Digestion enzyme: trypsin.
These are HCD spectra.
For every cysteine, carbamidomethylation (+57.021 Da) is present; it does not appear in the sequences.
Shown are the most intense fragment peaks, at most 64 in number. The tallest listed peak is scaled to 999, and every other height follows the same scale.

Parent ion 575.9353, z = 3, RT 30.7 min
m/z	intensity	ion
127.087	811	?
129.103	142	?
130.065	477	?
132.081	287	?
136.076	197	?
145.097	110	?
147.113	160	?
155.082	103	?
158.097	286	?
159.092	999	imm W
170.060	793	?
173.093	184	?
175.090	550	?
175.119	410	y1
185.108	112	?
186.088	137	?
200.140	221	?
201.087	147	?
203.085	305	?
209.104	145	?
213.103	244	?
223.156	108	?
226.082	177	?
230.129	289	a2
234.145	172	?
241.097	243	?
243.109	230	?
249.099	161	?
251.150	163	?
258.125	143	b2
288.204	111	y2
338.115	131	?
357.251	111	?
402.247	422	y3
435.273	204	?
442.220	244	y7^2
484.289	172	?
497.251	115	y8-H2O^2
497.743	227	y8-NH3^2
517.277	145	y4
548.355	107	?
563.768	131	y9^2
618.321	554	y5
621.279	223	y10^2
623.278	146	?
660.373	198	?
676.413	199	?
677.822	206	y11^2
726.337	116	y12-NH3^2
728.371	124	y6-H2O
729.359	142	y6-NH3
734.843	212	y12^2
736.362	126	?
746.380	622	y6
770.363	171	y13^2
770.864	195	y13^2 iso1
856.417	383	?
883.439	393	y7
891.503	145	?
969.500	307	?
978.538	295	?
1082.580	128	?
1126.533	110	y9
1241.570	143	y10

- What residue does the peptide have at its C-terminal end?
  Arginine [R].

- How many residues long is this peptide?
  Number of residues: 14.

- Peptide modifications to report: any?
  No, there is none to report.

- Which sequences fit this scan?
  WANLDDQHQTDNLR
How sure: 99%
Looks chimeric with: AMAENQLINEEHISK (3+), giving y1 147.113, b2 203.085, y2 234.145, y4 484.289, y7 856.417, y8 969.500, y9 1082.580